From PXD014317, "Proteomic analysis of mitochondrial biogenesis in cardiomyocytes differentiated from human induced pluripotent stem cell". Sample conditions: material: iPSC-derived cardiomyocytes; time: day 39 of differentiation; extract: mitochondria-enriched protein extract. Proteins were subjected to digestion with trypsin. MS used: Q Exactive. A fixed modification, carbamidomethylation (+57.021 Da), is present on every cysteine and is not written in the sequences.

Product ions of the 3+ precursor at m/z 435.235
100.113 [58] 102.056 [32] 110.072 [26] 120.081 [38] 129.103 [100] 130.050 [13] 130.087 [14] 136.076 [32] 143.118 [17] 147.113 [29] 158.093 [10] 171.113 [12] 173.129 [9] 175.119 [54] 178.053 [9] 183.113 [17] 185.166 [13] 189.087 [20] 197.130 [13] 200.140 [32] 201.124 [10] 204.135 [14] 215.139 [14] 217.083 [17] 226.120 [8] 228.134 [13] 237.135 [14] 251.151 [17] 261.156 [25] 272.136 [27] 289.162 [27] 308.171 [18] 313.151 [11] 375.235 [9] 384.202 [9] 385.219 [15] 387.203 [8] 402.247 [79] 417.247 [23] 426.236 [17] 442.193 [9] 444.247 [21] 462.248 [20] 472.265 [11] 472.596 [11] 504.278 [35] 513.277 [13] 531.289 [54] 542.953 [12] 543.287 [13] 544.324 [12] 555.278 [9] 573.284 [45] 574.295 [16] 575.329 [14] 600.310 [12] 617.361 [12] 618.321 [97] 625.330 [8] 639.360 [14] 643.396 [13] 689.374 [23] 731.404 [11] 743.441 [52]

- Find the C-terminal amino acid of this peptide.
  Arginine, R.

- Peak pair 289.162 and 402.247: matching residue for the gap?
  The gap comes to 113.085. The residue that fits is leucine or isoleucine (L/I), residue mass 113.084.

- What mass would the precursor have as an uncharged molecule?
  1302.683 Da, i.e. (m/z − 1.00728) × 3.

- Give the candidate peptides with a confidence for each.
  TLAEKETEINR
Confidence: 99%

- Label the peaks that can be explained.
  175.119,y1
289.162,y2
402.247,y3
531.289,y4
215.139,b2
387.203,b7++
158.093,y1-NH3
272.136,y2-NH3
385.219,y3-NH3
513.277,y4-H2O
197.130,b2-H2O
102.056,immonium E

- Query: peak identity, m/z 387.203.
  The peak at m/z 387.203 is b7++: the first 7 residues (TLAEKET), charge 2+.

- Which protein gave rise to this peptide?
  Armadillo repeat containing, X-linked 4 (Armcx4, E9PWM3, Mus musculus), residues 196 to 206.

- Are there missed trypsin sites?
  Cleavage was missed after K5, for a total of 1.